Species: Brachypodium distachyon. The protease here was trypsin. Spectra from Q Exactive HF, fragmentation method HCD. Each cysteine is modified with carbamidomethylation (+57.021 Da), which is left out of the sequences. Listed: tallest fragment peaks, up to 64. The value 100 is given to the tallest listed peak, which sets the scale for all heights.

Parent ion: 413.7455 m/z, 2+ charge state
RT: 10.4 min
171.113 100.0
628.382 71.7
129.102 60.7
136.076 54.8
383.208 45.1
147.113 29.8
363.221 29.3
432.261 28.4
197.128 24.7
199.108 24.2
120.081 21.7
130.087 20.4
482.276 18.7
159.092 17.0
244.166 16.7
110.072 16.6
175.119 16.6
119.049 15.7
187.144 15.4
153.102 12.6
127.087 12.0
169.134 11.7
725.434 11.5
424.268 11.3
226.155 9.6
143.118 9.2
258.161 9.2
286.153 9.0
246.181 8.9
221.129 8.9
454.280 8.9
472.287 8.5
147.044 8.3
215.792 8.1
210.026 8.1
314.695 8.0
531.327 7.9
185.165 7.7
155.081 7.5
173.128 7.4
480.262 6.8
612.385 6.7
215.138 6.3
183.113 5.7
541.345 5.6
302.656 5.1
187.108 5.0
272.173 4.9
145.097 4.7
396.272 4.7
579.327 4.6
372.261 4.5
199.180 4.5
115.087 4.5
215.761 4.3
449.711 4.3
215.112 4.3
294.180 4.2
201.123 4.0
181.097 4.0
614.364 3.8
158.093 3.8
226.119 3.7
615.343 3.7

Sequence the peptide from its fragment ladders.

Precursor m/z 413.7455, charge 2+, neutral mass 825.476 Da.

y series, C-terminal end first, starting from the mass of water plus a proton (19.018):
y1 147.113: +128.095 = K
y2 246.181: +99.068 = V
y3 432.261: +186.080 = W
y4 531.327: +99.066 = V
y5 628.382: +97.055 = P
y6 725.434: +97.052 = P
Subtract the last y ion from the whole peptide (MH+): 101.05 = T

Match = TPPVWVK, mass (calc.) = 825.475 Da.

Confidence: high, 99%
Peak annotations: 147.113 is y1, 246.181 is y2, 432.261 is y3, 531.327 is y4, 628.382 is y5, 314.695 is y5^2, 725.434 is y6, 363.221 is y6^2, 199.108 is b2, 129.102 is y1-18, 130.087 is y1-17, 181.097 is b2-18, 171.113 is a2, 294.180 is internal PPV, 383.208 is internal PVW, 480.262 is internal PPVW, 482.276 is internal PVWV, 579.327 is internal PPVWV, 159.092 is Imm-W